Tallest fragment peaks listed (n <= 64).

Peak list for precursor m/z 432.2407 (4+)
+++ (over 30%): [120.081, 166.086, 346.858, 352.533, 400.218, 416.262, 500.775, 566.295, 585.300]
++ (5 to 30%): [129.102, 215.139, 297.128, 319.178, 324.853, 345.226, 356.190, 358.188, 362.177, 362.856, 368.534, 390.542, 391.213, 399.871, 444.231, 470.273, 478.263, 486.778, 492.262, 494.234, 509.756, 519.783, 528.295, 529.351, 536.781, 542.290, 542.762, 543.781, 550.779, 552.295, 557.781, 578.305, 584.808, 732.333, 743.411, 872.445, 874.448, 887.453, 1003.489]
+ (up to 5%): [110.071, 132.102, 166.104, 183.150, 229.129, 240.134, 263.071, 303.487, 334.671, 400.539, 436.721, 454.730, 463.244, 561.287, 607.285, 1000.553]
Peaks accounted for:
  416.262 y4
  529.351 y5 +L
  607.285 b5
  872.445 b7 +HK
  436.721 b7++
  494.234 b8++ +D
  550.779 b9++ +I
  399.871 b10+++ +P
  229.129 y2-NH3
  110.071 imm(H)
ID: GRYTEHKDIPLGIRA (confidence 0.90)
Mods: none | Formula: C76H124N24O22 | Error: +0.9 ppm | Intensity explained: 13% | Species: Homo sapiens | Measured neutral mass: 1724.934 Da

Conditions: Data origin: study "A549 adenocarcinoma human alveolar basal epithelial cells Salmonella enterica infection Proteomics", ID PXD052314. The study's record names Escherichia coli and Homo sapiens. The study asks whether proteasome-derived peptides act as antimicrobial defense peptides and how proteasome composition changes during bacterial infection. A549 lung epithelial cells were infected with Salmonella enterica for 1 or 4 hours in triplicate and analysed by whole-cell shotgun proteomics, peptidomics of proteasome-derived peptides (MAPP) and proteasome pull-down proteomics. Conditions of this sample: strain: A549; material: cells. No protease digestion was performed before the peptides were measured. Mass spectrometer: Orbitrap Exploris 480. Fragmentation method: HCD.